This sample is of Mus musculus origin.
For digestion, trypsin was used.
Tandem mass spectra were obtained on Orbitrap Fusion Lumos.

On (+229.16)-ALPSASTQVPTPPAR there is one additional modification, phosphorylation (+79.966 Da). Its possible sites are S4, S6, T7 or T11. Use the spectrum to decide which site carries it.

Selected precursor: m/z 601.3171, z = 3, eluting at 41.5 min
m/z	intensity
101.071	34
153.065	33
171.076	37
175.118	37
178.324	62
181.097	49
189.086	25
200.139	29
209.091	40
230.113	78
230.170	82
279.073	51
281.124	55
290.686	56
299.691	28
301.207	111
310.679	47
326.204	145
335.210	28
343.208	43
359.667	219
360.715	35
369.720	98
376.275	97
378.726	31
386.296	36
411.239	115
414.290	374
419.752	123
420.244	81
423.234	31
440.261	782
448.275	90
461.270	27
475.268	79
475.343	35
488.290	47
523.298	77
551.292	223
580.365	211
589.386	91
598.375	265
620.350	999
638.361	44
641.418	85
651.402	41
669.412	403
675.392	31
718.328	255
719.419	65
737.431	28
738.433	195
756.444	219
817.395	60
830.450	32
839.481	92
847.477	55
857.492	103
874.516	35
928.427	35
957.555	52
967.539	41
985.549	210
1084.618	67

Modification at T11 explains y6++ at 359.667, y6 at 718.328 and b8 at 985.549; modification at T7 does not. Supporting ion data: y6++ at 359.667, y6 at 718.328 and b6 at 756.444. Fit: T11, not S6. The assignment to T11 agrees with b4 at 598.375, b5 at 669.412 and y6 at 718.328, while the assignment to S4 does not. T11 is the site: (+229.16)-ALPSASTQVPT(+79.97)PPAR.

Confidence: confident, 99%
Matched peaks:
y1 175.118
y3 343.208
y4 440.261
y6 718.328
y6++ 359.667
y7 817.395
b1 301.207
b2 414.290
b4 598.375
b5 669.412
b6 756.444
b7 857.492
b8 985.549
b9 1084.618
y4-NH3 423.234
y5-H3PO4 523.298
y6-H3PO4 620.350
y6-H3PO4++ 310.679
y7-H3PO4 719.419
y8-H3PO4 847.477
y8-NH3 928.427
b4-H2O 580.365
b5-H2O 651.402
b6-H2O 738.433
b7-H2O 839.481
b8-H2O 967.539
a2 386.296
a5 641.418
a8 957.555
int(ST-H2O) 171.076
int(ST) 189.086
int(TQ) 230.113
int(PT(+79.97)) 279.073
imm. Q 101.071
cleaved tag 230.170